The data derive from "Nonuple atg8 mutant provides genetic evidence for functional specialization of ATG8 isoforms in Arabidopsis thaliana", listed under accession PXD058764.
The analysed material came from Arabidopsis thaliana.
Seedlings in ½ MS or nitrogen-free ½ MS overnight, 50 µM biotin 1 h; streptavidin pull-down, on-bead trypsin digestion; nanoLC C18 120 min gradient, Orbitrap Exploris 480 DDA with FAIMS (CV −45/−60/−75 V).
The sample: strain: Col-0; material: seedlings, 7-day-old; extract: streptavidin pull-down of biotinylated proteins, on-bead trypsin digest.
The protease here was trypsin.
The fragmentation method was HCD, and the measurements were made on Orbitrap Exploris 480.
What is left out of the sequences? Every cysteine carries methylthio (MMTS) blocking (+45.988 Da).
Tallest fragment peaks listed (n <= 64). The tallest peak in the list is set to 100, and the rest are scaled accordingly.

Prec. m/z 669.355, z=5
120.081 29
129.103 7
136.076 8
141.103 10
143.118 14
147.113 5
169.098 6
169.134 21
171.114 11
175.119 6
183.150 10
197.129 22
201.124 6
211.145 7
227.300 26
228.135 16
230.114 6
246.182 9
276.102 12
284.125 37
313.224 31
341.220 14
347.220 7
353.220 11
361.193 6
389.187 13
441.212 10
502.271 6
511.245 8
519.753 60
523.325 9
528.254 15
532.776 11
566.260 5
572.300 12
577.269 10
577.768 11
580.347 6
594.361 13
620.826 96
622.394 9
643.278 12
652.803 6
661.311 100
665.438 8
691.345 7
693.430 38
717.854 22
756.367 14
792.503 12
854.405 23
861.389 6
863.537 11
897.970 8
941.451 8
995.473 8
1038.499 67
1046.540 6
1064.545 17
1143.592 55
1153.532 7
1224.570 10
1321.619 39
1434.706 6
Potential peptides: {"LGGIPVGVVAVETQTVM(ox)QIIPADPGQLDSHER": "very strong"}
Modifications: oxidation on M17
Chemical formula: C145H240N40O48S
Calculated mass: 3341.7289 Da
Cleavages seen: 17 of 31
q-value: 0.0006
Measured neutral mass: 3341.739 Da
Order not fixed by the main ion series: L1-G2, P5-G7, V11-I19, G25-Q26, S29-E31
Ion assignments: 661.311 is y_12²⁺; 1038.499 is y_9; 519.753 is y_9²⁺; 1321.619 is y_12; 693.430 is b_8; 284.125 is int PAD; 313.224 is a_4; 197.129 is int PV; 717.854 is y_13²⁺; 169.134 is int PV-CO; 228.135 is b_3; 528.254 is y_4; 756.367 is y_6; 341.220 is b_4; 143.118 is a_2; 389.187 is int M(ox)QI; 594.361 is b_7; 276.102 is int M(ox)Q; 643.278 is y_5; 792.503 is b_9; 863.537 is b_10; 171.114 is b_2; 353.220 is int PVGV; 577.768 is y_10²⁺ iso1; 1224.570 is y_11; 577.269 is y_10²⁺; 183.150 is int IP-CO; 141.103 is int PA-CO; 523.325 is int PVGVVA; 511.245 is y_9-NH3²⁺; 941.451 is y_8; 665.438 is a_8; 211.145 is int IP; 1153.532 is y_10; 175.119 is y_1; 1434.706 is y_13; 169.098 is int PA; 652.803 is y_12-NH3²⁺; 230.114 is int TQ; 201.124 is int TV; 502.271 is int M(ox)QII; 566.260 is int PADPGQ